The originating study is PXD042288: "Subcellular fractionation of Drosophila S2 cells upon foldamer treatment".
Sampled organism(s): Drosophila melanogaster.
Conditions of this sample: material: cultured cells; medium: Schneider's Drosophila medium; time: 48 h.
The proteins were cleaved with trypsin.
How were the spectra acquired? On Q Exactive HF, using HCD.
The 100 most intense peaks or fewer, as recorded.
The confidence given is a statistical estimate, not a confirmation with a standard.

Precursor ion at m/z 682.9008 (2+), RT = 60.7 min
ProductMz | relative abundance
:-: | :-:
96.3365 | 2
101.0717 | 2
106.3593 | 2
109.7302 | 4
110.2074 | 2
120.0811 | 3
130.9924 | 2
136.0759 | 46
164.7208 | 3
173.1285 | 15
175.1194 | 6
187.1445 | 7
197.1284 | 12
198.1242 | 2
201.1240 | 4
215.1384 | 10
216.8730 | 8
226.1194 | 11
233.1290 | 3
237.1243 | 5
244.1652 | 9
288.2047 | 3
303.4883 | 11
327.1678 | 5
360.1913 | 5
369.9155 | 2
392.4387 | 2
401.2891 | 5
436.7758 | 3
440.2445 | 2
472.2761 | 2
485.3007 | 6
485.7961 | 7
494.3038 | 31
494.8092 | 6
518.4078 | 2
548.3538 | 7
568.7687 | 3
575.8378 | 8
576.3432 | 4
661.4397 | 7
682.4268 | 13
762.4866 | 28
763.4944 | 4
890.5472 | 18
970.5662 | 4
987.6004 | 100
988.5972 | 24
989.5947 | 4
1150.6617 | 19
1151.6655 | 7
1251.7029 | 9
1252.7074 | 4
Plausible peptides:
  ITYPQTLFLLR | 99%
Modifications: none
Intensity explained: 81%
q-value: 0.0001
Observed mass: 1363.787 Da
Order not shown by the fragments: none
Explained peaks: 175.1194 y1 | 288.2047 y2 | 401.2891 y3 | 548.3538 y4 | 661.4397 y5 | 762.4866 y6 | 890.5472 y7 | 987.6004 y8 | 494.3038 y8²⁺ | 1150.6617 y9 | 575.8378 y9²⁺ | 1251.7029 y10 | 215.1384 b2 | 436.7758 y7-H2O²⁺ | 970.5662 y8-NH3 | 485.3007 y8-H2O²⁺ | 485.7961 y8-NH3²⁺ | 197.1284 b2-H2O | 360.1913 b3-H2O | 187.1445 a2 | 198.1242 int PQ-CO | 226.1194 int PQ | 327.1678 int PQT | 101.0717 imm. Q | 120.0811 imm. F | 136.0759 imm. Y | 494.8092 y8²⁺ iso1 | 576.3432 y9²⁺ iso1 | 763.4944 y6 iso1 | 988.5972 y8 iso1 | 989.5947 y8 iso2 | 1151.6655 y9 iso1 | 1252.7074 y10 iso1